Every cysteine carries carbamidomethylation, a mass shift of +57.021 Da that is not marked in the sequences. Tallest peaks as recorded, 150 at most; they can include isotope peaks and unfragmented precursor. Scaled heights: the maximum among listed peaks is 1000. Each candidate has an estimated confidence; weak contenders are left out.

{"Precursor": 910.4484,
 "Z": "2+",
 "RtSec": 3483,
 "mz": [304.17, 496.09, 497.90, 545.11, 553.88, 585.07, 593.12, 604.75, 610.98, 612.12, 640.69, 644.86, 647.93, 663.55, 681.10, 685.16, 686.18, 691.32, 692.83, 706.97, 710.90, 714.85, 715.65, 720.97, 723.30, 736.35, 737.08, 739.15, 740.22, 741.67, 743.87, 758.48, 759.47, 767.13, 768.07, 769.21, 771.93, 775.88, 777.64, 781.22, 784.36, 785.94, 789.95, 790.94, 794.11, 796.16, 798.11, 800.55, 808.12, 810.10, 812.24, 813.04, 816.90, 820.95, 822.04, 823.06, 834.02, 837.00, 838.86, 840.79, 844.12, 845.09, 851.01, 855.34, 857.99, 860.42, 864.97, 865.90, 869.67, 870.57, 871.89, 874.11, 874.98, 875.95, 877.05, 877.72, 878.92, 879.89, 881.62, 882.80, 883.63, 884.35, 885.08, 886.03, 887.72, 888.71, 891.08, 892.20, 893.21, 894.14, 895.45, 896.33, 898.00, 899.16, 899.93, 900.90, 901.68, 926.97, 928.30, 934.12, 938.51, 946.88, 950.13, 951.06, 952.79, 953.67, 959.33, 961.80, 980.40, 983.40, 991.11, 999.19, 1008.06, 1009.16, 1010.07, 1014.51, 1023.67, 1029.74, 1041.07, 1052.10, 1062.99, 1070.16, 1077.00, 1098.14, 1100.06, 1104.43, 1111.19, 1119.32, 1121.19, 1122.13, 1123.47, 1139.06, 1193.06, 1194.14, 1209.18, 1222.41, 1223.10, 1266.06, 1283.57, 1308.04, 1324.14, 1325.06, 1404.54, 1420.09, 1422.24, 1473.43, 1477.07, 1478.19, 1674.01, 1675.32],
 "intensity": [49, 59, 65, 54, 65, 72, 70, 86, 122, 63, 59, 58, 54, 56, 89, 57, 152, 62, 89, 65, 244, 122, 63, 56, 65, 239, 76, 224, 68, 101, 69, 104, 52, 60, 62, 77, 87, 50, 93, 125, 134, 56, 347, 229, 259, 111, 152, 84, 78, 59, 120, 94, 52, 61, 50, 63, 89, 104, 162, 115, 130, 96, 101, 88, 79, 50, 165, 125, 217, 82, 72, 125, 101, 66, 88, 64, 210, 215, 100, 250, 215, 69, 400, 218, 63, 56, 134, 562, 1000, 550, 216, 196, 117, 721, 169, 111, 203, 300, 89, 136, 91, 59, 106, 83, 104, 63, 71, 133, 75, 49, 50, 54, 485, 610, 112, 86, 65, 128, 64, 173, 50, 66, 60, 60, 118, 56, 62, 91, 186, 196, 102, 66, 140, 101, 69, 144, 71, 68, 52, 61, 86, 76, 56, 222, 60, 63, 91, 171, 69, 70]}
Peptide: AGITGPTTIDPNADYWK
Certainty: very strong, 99%
Mods: none
Chemical formula: C82H122N20O27
Precursor error: +1.9 ppm
Matched intensity: 16%
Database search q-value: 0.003
Precursor neutral mass: 1818.882 Da
Interpreted peaks:
| m/z | ion |
|---|---|
| 710.90 | y12(2+) |
| 789.95 | y14(2+) |
| 796.16 | y6 |
| 893.21 | y7 |
| 894.14 | y7 iso1 |
| 901.68 | p-H2O(2+) |
| 1008.06 | y8 |
| 1104.43 | y9-NH3 |
| 1222.41 | y10 |

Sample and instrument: Protein cleavage by trypsin. These are CID spectra. Expect fragment mass errors of up to 0.5 m/z.